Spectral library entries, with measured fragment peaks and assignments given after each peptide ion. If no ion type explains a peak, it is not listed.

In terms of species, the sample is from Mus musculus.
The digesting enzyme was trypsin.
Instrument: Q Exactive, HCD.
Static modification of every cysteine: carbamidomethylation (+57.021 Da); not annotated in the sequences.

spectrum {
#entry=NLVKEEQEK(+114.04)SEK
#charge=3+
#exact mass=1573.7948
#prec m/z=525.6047
#m/z,RA,annotation
129.1022,0.609,y1-H2O+
130.0863,0.090,y1-NH3+
147.1127,0.161,y1+
185.1644,0.060,internal-LV-CO
189.0861,0.017,internal-SE-CO
200.1392,1.000,a2+
213.1591,0.015,internal-LV
217.0811,0.018,internal-SE
228.1340,0.222,b2+
228.1693,0.103,internal-VK
258.1443,0.044,y2-H2O+
276.1554,0.024,y2+
310.1777,0.017,b3-NH3+
327.2022,0.045,b3+
339.2021,0.015,internal-VKE-H2O
357.2122,0.048,internal-VKE
363.1863,0.180,y3+
423.2057,0.020,y6-NH3++
438.2714,0.019,b4-NH3+
459.2216,0.044,internal-EK(+114.04)S
486.2578,0.012,internal-VKEE
487.5887,0.020,y11+++
605.3256,0.208,y4+
615.7990,0.059,y9-H2O++
616.2969,0.090,y9-NH3++
624.8068,0.388,y9++
665.3370,0.099,y10-H2O++
665.8303,0.106,y10-NH3++
674.3414,0.723,y10++
716.3528,0.025,y5-H2O+
722.3693,0.055,y11-NH3++
730.8822,0.170,y11++
734.3675,0.151,y5+
845.3976,0.040,y6-NH3+
862.4238,0.088,y6+
973.4623,0.024,y7-H2O+
974.4435,0.017,y7-NH3+
991.4675,0.134,y7+
1102.4985,0.068,y8-H2O+
1120.5118,0.266,y8+
1248.6173,0.019,y9+
}
Match confidence: almost certain

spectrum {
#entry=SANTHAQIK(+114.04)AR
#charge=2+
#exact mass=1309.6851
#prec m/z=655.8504
#m/z,RA,annotation
110.0715,0.270,immonium H
131.0815,0.050,a2+
159.0769,0.169,b2+
175.1189,0.137,y1+
209.1035,0.039,internal-HA
239.1145,0.054,internal-TH
246.1570,0.061,y2+
273.1190,0.047,b3+
374.1679,0.113,b4+
460.7632,0.053,y7-NH3++
469.2701,0.458,y7++
471.2669,0.035,y3-NH3+
483.2339,0.196,a5+
488.2957,0.158,y3+
493.2164,0.128,b5-H2O+
511.2251,0.187,b5+
519.7950,0.146,y8++
554.2699,0.061,a6+
567.8109,0.045,y9-H2O++
568.3049,0.123,y9-NH3++
576.8156,0.319,y9++
582.2637,0.120,b6+
601.3780,0.217,y4+
612.3364,0.105,y10++
646.8441,0.221,p-H2O++
647.3390,0.376,p-NH3++
710.3168,0.059,b7+
712.4185,0.039,y5-NH3+
729.4376,0.517,y5+
800.4734,1.000,y6+
823.4037,0.052,b8+
937.5305,0.535,y7+
1038.5742,0.143,y8+
}
Match confidence: almost certain